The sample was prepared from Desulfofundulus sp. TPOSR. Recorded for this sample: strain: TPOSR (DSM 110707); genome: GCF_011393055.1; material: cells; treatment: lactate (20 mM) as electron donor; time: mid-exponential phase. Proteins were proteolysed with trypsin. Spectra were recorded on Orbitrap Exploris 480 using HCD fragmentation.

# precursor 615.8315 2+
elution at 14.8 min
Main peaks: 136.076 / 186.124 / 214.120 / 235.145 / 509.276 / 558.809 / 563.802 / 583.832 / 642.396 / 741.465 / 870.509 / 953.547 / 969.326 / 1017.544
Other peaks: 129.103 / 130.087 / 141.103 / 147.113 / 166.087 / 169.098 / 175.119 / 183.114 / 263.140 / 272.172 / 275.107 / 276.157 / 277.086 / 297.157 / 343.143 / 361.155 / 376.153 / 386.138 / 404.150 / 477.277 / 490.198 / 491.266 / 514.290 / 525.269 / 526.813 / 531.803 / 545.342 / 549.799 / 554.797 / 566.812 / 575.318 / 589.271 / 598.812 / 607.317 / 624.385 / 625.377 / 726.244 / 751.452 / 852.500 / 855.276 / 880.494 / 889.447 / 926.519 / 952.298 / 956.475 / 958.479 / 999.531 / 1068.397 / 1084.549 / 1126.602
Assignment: NVM(+15.99)EVPRLEK (very high)
Monoisotopic mass: 1229.6438 Da
Precursor error: +3.8 ppm
Intensity explained: 73%
Bonds covered: 8 of 9
Protein match: Large ribosomal subunit protein uL5 (rplE, A0A1M6G908)
Neutral mass: 1229.648 Da
Interpreted peaks: 129.103 (y1-18) | 130.087 (y1-17) | 147.113 (y1) | 186.124 (a2) | 214.120 (b2) | 276.157 (y2) | 277.086 (int M(+15.99)E) | 297.157 (b3-64) | 343.143 (b3-18) | 361.155 (b3) | 376.153 (int VM(+15.99)E) | 477.277 (y8-64^2) | 490.198 (b4) | 509.276 (y8^2) | 525.269 (b5-64) | 526.813 (y9-64^2) | 545.342 (y4) | 549.799 (y9-18^2) | 558.809 (y9^2) | 583.832 (parent-64^2) | 589.271 (b5) | 607.317 (parent-17^2) | 624.385 (y5-18) | 642.396 (y5) | 741.465 (y6) | 852.500 (y7-18) | 870.509 (y7) | 953.547 (y8-64) | 999.531 (y8-18) | 1017.544 (y8) | 1084.549 (b9)